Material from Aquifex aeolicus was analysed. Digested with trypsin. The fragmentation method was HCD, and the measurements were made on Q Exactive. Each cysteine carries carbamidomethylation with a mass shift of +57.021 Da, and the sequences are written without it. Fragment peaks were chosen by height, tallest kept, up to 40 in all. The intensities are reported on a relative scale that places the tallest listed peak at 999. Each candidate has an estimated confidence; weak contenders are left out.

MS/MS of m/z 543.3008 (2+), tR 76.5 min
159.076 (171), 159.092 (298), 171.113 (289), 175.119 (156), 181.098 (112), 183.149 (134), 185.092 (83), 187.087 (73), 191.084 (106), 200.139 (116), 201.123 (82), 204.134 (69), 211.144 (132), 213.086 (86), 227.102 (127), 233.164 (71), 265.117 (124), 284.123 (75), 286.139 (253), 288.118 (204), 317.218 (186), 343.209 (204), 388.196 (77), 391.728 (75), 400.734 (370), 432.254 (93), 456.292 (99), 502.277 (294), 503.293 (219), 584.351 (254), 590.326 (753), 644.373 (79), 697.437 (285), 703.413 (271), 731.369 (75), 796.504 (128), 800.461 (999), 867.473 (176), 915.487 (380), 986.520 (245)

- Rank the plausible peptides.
  VADPLSASGIR - 99%

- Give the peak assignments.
  175.12 [y1]; 432.25 [y4]; 503.29 [y5]; 590.33 [y6]; 703.41 [y7]; 800.46 [y8]; 400.73 [y8^2+]; 915.49 [y9]; 986.52 [y10]; 171.11 [b2]; 286.14 [b3]; 391.73 [y8-H2O^2+]; 159.08 [internal SA]; 183.15 [internal PL-CO]; 185.09 [internal DP-CO]; 201.12 [internal LS]; 211.14 [internal PL]; 213.09 [internal DP]; 284.12 [internal ADP]

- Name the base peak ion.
  m/z 800.461 corresponds to y8, i.e. the last 8 residues (PLSASGIR), charge 1+.